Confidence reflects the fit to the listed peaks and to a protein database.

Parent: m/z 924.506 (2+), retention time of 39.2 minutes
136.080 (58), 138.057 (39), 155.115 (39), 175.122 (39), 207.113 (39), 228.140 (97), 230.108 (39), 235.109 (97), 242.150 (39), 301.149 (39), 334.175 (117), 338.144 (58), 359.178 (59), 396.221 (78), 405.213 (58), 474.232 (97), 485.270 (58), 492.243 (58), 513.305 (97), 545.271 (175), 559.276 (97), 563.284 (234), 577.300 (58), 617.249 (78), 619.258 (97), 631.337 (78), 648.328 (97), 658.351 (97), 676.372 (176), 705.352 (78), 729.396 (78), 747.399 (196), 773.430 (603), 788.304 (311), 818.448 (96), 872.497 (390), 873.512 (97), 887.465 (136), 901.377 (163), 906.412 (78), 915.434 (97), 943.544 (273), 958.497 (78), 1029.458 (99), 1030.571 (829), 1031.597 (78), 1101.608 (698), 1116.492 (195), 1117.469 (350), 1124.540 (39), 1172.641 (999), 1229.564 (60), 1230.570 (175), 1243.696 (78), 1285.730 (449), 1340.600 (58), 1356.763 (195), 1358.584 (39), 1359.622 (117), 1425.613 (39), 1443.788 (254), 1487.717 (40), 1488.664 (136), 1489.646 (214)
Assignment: YAVASAIAASAVPSIVMAR, very strong
Modified residues: none | Elemental formula: C82H138N22O24S | Cleavages seen: 13 of 18 | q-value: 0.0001 | From protein: 60S ribosomal protein (CEY00_Acc24804, A0A2R6PX08) | Organism: Actinidia chinensis | Measured neutral mass: 1846.997 Da
Labelled peaks: {"175.122": "y_1", "773.430": "y_7", "872.497": "y_8", "943.544": "y_9", "1030.571": "y_10", "1101.608": "y_11", "1285.730": "y_13", "1356.763": "y_14", "1443.788": "y_15", "235.109": "b_2", "334.175": "b_3", "405.213": "b_4", "492.243": "b_5", "563.284": "b_6", "676.372": "b_7", "747.399": "b_8", "818.448": "b_9", "1172.641": "b_13", "474.232": "b_5-H2O", "545.271": "b_6-H2O", "658.351": "b_7-H2O", "729.396": "b_8-H2O", "887.465": "b_10-H2O", "958.497": "b_11-H2O", "207.113": "a_2", "242.150": "internal AVA", "301.149": "internal AASA"}

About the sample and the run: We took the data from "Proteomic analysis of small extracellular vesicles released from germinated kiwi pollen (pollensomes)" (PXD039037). Organism: Actinidia chinensis. EVs pelleted by ultracentrifugation (100000 g) from germination medium, lysed in RIPA, S-trap trypsin digestion, RP-HPLC (C18 microflow) on TripleTOF 6600+, data-dependent acquisition (Top 30). Recorded for this sample: material: extracellular vesicles from pollen; treatment: germinated pollen; medium: germination medium (10% sucrose, boric acid, calcium nitrate). Proteolysis was carried out with trypsin. The mass spectrometer was TripleTOF 6600.